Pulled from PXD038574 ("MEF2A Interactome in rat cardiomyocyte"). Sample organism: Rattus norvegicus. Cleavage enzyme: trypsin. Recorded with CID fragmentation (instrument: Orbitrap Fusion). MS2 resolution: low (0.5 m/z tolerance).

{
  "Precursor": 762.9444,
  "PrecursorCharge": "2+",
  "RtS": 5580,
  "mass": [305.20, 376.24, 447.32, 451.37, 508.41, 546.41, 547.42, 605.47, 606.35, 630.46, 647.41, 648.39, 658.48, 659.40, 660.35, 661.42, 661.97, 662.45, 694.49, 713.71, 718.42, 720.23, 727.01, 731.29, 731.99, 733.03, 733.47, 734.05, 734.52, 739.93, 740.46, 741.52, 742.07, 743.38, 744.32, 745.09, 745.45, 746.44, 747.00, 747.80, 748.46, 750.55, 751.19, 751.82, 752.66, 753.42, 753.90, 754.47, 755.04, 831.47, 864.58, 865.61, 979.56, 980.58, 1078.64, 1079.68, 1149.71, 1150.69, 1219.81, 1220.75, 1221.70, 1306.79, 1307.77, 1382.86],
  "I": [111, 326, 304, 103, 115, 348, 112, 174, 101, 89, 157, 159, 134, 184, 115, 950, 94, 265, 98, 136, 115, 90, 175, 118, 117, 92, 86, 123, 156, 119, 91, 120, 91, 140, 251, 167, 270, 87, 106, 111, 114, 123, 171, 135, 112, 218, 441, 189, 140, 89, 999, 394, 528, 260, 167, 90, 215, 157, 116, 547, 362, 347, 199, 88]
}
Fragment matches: y5 at 864.58 | b4 at 661.42 | y6 at 979.56 | precursor-H2O^2+ at 753.90 | y5 M+1 at 865.61 | b3 at 546.41 | b1 at 376.24 | b2 at 447.32 | y6 M+1 at 980.58 | y8 at 1149.71 | y7 at 1078.64 | y8 M+1 at 1150.69 | y2 at 508.41 | b5 at 718.42 | b3 M+1 at 547.42 | y1 at 451.37 | y3 at 694.49 | y7 M+1 at 1079.68 | b6 at 831.47
Leading candidate: (+304.21)-AAVN(+0.98)GLWGK(+304.21) (99%)
Molecular formula: C56[13C]14H113N17[15N]2O18
Monoisotopic mass: 1523.8921 Da
Mass error: -11.7 ppm
Matched intensity: 45%
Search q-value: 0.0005
Neutral mass: 1523.874 Da